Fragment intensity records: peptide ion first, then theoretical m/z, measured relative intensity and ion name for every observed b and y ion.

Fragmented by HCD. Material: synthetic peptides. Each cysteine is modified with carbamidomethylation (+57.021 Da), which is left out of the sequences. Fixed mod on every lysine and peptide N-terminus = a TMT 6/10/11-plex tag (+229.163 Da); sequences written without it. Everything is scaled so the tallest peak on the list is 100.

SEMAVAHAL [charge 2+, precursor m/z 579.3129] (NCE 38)
Mz 818.428 height 100.00 label b6;
Mz 747.391 height 66.02 label b5;
Mz 648.322 height 64.99 label b4;
Mz 577.285 height 18.01 label b3;
Mz 513.766 height 7.00 label b8++;
Mz 478.247 height 24.00 label b7++;
Mz 446.245 height 10.00 label b2;
Mz 411.235 height 4.00 label y4;
Mz 340.198 height 20.00 label y3;
Mz 317.202 height 3.00 label b1;
Mz 203.139 height 4.00 label y2;
Mz 132.102 height 2.00 label y1

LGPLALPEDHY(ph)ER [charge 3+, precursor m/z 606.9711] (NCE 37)
Mz 1138.456 height 1.00 label y8;
Mz 1135.656 height 1.00 label b9;
Mz 1025.372 height 42.99 label y7;
Mz 928.320 height 7.00 label y6;
Mz 799.277 height 18.01 label y5;
Mz 794.534 height 16.00 label b6;
Mz 684.250 height 33.01 label y4;
Mz 681.450 height 100.00 label b5;
Mz 610.413 height 64.99 label b4;
Mz 569.732 height 2.00 label y8++;
Mz 547.191 height 12.00 label y3;
Mz 513.190 height 56.98 label y7++;
Mz 497.328 height 3.00 label b3;
Mz 464.663 height 5.00 label y6++;
Mz 400.276 height 42.99 label b2;
Mz 400.142 height 10.00 label y5++;
Mz 343.254 height 13.00 label b1;
Mz 342.629 height 10.00 label y4++;
Mz 304.162 height 4.00 label y2;
Mz 175.119 height 11.00 label y1

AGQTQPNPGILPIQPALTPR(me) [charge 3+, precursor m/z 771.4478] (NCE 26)
Mz 1386.847 height 4.00 label y13;
Mz 1306.732 height 18.01 label b11;
Mz 1232.772 height 2.00 label y11;
Mz 1193.648 height 14.00 label b10;
Mz 1119.688 height 18.99 label y10;
Mz 1080.564 height 8.00 label b9;
Mz 1006.604 height 100.00 label y9;
Mz 926.489 height 39.99 label b7;
Mz 909.552 height 4.00 label y8;
Mz 799.475 height 5.00 label y15++;
Mz 796.468 height 10.00 label y7;
Mz 715.394 height 56.98 label b5;
Mz 693.927 height 16.00 label y13++;
Mz 668.409 height 35.01 label y6;
Mz 587.335 height 3.00 label b4;
Mz 571.356 height 1.00 label y5;
Mz 560.348 height 17.00 label y10++;
Mz 503.806 height 30.00 label y9++;
Mz 486.287 height 2.00 label b3;
Mz 398.737 height 3.00 label y7++;
Mz 387.235 height 3.00 label y3;
Mz 334.708 height 2.00 label y6++;
Mz 286.187 height 2.00 label y2

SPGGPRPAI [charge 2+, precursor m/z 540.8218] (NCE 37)
Mz 764.441 height 100.00 label y8;
Mz 667.389 height 8.00 label y7;
Mz 610.367 height 4.00 label y6;
Mz 553.346 height 4.00 label y5;
Mz 528.298 height 31.01 label b4;
Mz 475.274 height 7.00 label b8++;
Mz 471.276 height 14.00 label b3;
Mz 439.756 height 3.00 label b7++;
Mz 391.230 height 75.00 label b6++;
Mz 382.724 height 7.00 label y8++;
Mz 317.202 height 56.98 label b1;
Mz 300.192 height 36.01 label y3;
Mz 203.139 height 3.00 label y2;
Mz 132.102 height 3.00 label y1

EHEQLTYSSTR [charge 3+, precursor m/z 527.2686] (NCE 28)
Mz 955.484 height 4.00 label y8;
Mz 866.457 height 3.00 label b5;
Mz 827.426 height 20.00 label y7;
Mz 753.373 height 7.00 label b4;
Mz 714.342 height 48.00 label y6;
Mz 625.314 height 14.00 label b3;
Mz 613.294 height 33.01 label y5;
Mz 609.304 height 2.00 label b8++;
Mz 565.788 height 3.00 label b7++;
Mz 542.767 height 2.00 label y9++;
Mz 496.272 height 18.99 label b2;
Mz 484.256 height 17.00 label b6++;
Mz 478.246 height 2.00 label y8++;
Mz 450.231 height 22.00 label y4;
Mz 433.732 height 39.99 label b5++;
Mz 414.217 height 2.00 label y7++;
Mz 377.190 height 100.00 label b4++;
Mz 363.199 height 18.99 label y3;
Mz 359.213 height 2.00 label b1;
Mz 357.674 height 2.00 label y6++;
Mz 313.161 height 15.00 label b3++;
Mz 307.151 height 1.00 label y5++;
Mz 248.639 height 3.00 label b2++;
Mz 175.119 height 3.00 label y1

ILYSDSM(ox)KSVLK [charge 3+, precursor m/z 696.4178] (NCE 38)
Mz 1032.718 height 3.00 label y5;
Mz 908.493 height 6.00 label b6;
Mz 873.000 height 10.00 label y11++;
Mz 856.489 height 5.00 label b11++;
Mz 821.461 height 50.98 label b5;
Mz 816.458 height 7.00 label y10++;
Mz 706.434 height 11.00 label b4;
Mz 691.410 height 23.00 label y8++;
Mz 633.896 height 17.00 label y7++;
Mz 619.402 height 28.00 label b3;
Mz 588.428 height 18.01 label y3;
Mz 516.863 height 16.00 label y5++;
Mz 489.360 height 47.00 label y2;
Mz 456.338 height 56.98 label b2;
Mz 376.276 height 66.99 label y1;
Mz 343.254 height 100.00 label b1

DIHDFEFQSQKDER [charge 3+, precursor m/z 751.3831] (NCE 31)
Mz 1794.861 height 1.00 label y12;
Mz 1657.802 height 1.00 label y11;
Mz 1542.775 height 2.00 label y10;
Mz 1395.707 height 1.00 label y9;
Mz 1266.664 height 3.00 label y8;
Mz 1261.605 height 2.00 label b8;
Mz 1133.547 height 3.00 label b7;
Mz 1119.596 height 3.00 label y7;
Mz 1039.515 height 18.01 label b13++;
Mz 991.537 height 4.00 label y6;
Mz 986.478 height 11.00 label b6;
Mz 974.994 height 100.00 label b12++;
Mz 954.476 height 15.00 label y13++;
Mz 917.480 height 3.00 label b11++;
Mz 904.505 height 1.00 label y5;
Mz 897.934 height 15.00 label y12++;
Mz 857.435 height 3.00 label b5;
Mz 829.405 height 8.00 label y11++;
Mz 776.446 height 1.00 label y4;
Mz 771.891 height 46.00 label y10++;
Mz 710.367 height 36.01 label b4;
Mz 698.357 height 3.00 label y9++;
Mz 674.822 height 1.00 label b9++;
Mz 633.836 height 18.01 label y8++;
Mz 631.306 height 5.00 label b8++;
Mz 595.340 height 7.00 label b3;
Mz 567.277 height 5.00 label b7++;
Mz 560.301 height 2.00 label y7++;
Mz 496.272 height 3.00 label y6++;
Mz 493.743 height 15.00 label b6++;
Mz 458.281 height 11.00 label b2;
Mz 452.756 height 1.00 label y5++;
Mz 429.221 height 5.00 label b5++;
Mz 419.188 height 2.00 label y3;
Mz 355.687 height 9.00 label b4++;
Mz 345.197 height 20.00 label b1;
Mz 304.162 height 91.02 label y2;
Mz 298.174 height 2.00 label b3++;
Mz 175.119 height 18.01 label y1

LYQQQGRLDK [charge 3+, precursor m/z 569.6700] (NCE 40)
Mz 947.515 height 4.00 label b6;
Mz 890.493 height 6.00 label b5;
Mz 762.435 height 23.00 label b4;
Mz 682.878 height 35.01 label y9++;
Mz 666.367 height 37.99 label b9++;
Mz 634.376 height 43.99 label b3;
Mz 608.854 height 3.00 label b8++;
Mz 604.387 height 40.99 label y3;
Mz 601.346 height 14.00 label y8++;
Mz 552.312 height 22.00 label b7++;
Mz 537.317 height 6.00 label y7++;
Mz 506.318 height 58.98 label b2;
Mz 491.303 height 48.00 label y2;
Mz 473.288 height 5.00 label y6++;
Mz 409.258 height 7.00 label y5++;
Mz 380.748 height 2.00 label y4++;
Mz 376.276 height 100.00 label y1;
Mz 343.254 height 58.01 label b1

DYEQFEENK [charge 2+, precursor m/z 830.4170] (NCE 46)
Mz 1041.473 height 3.00 label b6;
Mz 912.430 height 6.00 label b5;
Mz 895.472 height 2.00 label y5;
Mz 765.362 height 26.00 label b4;
Mz 748.404 height 3.00 label y4;
Mz 637.303 height 45.00 label b3;
Mz 619.361 height 4.00 label y3;
Mz 508.260 height 29.00 label b2;
Mz 490.319 height 11.00 label y2;
Mz 376.276 height 14.00 label y1;
Mz 345.197 height 100.00 label b1

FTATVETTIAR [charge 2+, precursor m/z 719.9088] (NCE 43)
Mz 1264.699 height 6.00 label b10;
Mz 1080.578 height 2.00 label b8;
Mz 1062.579 height 22.00 label y10;
Mz 979.530 height 9.00 label b7;
Mz 961.531 height 18.01 label y9;
Mz 890.494 height 7.00 label y8;
Mz 878.482 height 31.01 label b6;
Mz 789.446 height 8.00 label y7;
Mz 749.440 height 33.01 label b5;
Mz 690.378 height 8.00 label y6;
Mz 650.371 height 58.98 label b4;
Mz 561.336 height 33.01 label y5;
Mz 549.323 height 31.01 label b3;
Mz 531.793 height 5.00 label y10++;
Mz 481.269 height 2.00 label y9++;
Mz 478.286 height 33.01 label b2;
Mz 460.288 height 12.00 label y4;
Mz 377.239 height 50.00 label b1;
Mz 359.240 height 11.00 label y3;
Mz 246.156 height 17.00 label y2;
Mz 175.119 height 100.00 label y1